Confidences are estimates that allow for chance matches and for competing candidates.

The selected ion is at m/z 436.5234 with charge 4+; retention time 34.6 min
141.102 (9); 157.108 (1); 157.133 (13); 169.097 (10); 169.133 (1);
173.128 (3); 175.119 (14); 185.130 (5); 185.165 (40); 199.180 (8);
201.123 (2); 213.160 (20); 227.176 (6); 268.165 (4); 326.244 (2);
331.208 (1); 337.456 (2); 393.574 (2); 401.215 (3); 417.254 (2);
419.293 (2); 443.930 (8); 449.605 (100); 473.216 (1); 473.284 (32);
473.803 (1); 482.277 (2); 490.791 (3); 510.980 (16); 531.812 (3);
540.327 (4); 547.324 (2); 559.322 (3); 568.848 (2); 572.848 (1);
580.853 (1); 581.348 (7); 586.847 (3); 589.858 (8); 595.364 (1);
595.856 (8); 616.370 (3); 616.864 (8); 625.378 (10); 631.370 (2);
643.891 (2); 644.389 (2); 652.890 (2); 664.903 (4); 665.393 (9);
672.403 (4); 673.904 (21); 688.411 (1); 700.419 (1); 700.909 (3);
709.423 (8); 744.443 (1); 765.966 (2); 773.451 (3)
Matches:
1. VLLAPAVVGRPLRPER - 0.99
Modifications: none
Molecular formula: C79H139N25O19
Explained intensity: 87%
Bond coverage: 9 of 15
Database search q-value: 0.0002
Observed mass: 1742.064 Da
Identified fragments: 449.605 y12+++, 185.165 a2, 473.284 y13+++, 673.904 y12++, 213.160 b2, 510.980 y14+++, 175.119 y1, 157.133 int(LA-CO), 625.378 y11++, 169.097 int(AP), 141.102 int(AP-CO), 665.393 y12-NH3++, 589.858 y10++, 709.423 y13++, 199.180 int(LL-CO), 616.864 y11-NH3++, 581.348 y10-NH3++, 227.176 int(LL), 185.130 int(LA), 540.327 y9++, 268.165 int(PAV), 664.903 y12-H2O++, 531.812 y9-NH3++, 490.791 y8++, 700.909 y13-NH3++, 401.215 y3, 616.370 y11-H2O++, 417.254 y11+++, 482.277 y8-NH3++, 326.244 b3, 765.966 y14++, 393.574 y10+++, 157.108 y1-H2O, 700.419 y13-H2O++, 580.853 y10-H2O++

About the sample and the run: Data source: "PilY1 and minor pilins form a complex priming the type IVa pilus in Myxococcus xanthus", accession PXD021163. organism=Myxococcus xanthus DK 1622. Sample conditions: strain: DK1622 derivative. enzyme=trypsin. The instrument used was Q Exactive.